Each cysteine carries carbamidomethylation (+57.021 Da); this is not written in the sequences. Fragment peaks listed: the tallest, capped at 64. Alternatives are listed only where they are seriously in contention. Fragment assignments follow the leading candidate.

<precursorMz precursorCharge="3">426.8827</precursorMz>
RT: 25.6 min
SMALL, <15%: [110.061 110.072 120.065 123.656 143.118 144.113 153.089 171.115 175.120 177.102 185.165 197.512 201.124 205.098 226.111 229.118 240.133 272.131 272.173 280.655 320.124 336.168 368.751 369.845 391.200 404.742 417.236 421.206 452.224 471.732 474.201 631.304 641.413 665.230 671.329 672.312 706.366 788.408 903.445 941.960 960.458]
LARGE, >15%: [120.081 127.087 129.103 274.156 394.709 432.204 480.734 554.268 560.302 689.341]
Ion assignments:
560.302  b5+
129.103  y1-H2O+
788.408  b7+
960.458  b9+
421.206  prec-NH3+++
903.445  b8+
Shortlist:
1. VM[Oxidation]LISDIDGDGK: 40%
Precursor neutral mass: 1277.626 Da

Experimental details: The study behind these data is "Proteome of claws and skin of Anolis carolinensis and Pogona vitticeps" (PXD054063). Species listed for the study: Anolis carolinensis and Pogona vitticeps. Conditions of this sample: material: back skin. Proteins were subjected to digestion with trypsin. The instrument was Orbitrap Exploris 480, and the fragmentation method was HCD.